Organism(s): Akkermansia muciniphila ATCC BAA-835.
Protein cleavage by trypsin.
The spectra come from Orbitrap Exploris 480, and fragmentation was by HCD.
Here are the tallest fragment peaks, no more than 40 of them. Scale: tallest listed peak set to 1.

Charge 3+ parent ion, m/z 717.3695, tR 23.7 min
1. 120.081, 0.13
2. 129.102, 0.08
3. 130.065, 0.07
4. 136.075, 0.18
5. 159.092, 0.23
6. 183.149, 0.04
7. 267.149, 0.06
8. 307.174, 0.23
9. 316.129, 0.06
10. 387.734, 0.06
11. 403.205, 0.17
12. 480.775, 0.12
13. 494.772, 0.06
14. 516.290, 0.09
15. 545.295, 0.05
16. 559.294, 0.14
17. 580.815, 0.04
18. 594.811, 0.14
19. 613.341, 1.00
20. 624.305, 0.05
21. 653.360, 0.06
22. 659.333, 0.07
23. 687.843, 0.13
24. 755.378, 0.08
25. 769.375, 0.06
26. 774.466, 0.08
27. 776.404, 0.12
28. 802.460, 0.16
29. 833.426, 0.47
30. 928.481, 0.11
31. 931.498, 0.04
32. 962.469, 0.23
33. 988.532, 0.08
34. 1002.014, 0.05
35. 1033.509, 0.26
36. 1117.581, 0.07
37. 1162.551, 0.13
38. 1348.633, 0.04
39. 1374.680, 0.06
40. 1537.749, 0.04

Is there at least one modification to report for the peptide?
No reportable modification.

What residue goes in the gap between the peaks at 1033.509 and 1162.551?
For a gap of 129.042, the match is glutamate (E), with residue mass 129.043.

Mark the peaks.
y6+ = 613.341 | y8+ = 833.426 | y10+ = 1033.509 | y6++ = 307.174 | y9+ = 962.469 | imm W = 159.092 | imm Y = 136.075 | y4+ = 403.205 | b7+ = 802.460 | b9++ = 559.294 | b10++ = 594.811 | y11+ = 1162.551 | b12++ = 687.843 | y7+ = 776.404 | y5+ = 516.290 | a7+ = 774.466 | b8+ = 988.532 | b9+ = 1117.581 | b11++ = 659.333 | b12+ = 1374.680 | b8++ = 494.772 | internal WE = 316.129 | b13++ = 769.375 | b13+ = 1537.749 | y12+ = 1348.633

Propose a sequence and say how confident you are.
YRKPASVWEAEGYPIGNGR - 90%

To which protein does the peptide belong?
Glycosyl hydrolase (Amuc_1120, B2UR61), residues 56 to 74.

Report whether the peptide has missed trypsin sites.
1, on the C-terminal side of R2.

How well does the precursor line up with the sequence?
The deviation from the calculated m/z of 717.3641 is +7.5 ppm.